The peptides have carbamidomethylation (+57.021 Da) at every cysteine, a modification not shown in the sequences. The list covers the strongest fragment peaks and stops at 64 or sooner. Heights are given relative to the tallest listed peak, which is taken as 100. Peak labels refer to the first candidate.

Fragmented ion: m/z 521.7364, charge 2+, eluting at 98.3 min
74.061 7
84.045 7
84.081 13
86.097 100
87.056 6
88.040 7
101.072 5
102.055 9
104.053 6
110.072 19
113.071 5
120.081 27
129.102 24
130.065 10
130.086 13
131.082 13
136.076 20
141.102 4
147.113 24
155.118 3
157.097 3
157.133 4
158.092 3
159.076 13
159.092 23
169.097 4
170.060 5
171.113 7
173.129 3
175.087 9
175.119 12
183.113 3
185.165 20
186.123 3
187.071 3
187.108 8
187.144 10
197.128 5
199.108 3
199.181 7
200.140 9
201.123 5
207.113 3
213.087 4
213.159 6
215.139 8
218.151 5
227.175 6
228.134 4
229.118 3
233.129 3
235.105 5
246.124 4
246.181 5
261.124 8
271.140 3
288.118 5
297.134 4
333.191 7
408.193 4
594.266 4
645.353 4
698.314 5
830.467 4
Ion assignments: no ion series assigned
Sequence: unassigned

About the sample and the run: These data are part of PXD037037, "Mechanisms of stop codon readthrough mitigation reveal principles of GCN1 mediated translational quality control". Species in the dataset: Caenorhabditis elegans and Homo sapiens. Digestion of the proteins employed trypsin. Mass spectrometer Q Exactive HF, fragmentation HCD.